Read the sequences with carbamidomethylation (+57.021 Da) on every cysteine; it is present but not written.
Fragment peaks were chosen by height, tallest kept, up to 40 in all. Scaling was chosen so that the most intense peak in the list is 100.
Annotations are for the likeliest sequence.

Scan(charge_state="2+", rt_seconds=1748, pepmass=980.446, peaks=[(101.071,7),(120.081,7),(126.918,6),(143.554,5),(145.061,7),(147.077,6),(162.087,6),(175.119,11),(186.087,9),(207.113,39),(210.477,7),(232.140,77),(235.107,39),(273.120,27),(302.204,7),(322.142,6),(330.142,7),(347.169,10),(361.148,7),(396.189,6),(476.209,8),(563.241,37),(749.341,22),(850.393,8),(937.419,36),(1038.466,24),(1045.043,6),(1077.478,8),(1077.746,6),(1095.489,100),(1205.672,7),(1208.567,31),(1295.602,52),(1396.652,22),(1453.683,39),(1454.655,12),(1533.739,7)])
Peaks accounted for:
  175.119 y1
  232.140 y2
  347.169 y3
  476.209 y4
  563.241 y5
  749.341 y7
  850.393 y8
  937.419 y9
  1038.466 y10
  1095.489 y11
  1208.567 y12
  1295.602 y13
  1396.652 y14
  1453.683 y15
  235.107 b2
  322.142 b3
  330.142 y3-NH3
  1077.478 y11-H2O
  361.148 b4-H2O
  207.113 a2
  145.061 internal SG
  186.087 internal GQ
  273.120 internal SGQ
  101.071 immonium Q
  120.081 immonium F
Top candidate: SFSGQGTSLGTSTSVSEDGR, very strong
Modified residues: none | Molecular formula: C78H126N24O35 | Monoisotopic mass: 1958.8817 Da | Cleavages seen: 16 of 19 | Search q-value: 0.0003 | Protein: SEP domain-containing protein (PTTT1_LOCUS46761, A0A8J9SG95) | Species: Phaeodactylum tricornutum | Order not shown by the fragments: S1-F2, G4-Q5, S14-V15

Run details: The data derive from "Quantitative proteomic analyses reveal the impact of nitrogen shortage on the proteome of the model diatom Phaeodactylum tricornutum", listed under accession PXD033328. The sample is from Phaeodactylum tricornutum. Experimental condition: strain: Pt1 CCMP2561; material: cells; time: 7 days. The proteins underwent trypsin digestion. For these measurements the instrument was Q Exactive HF and fragmentation was done by HCD.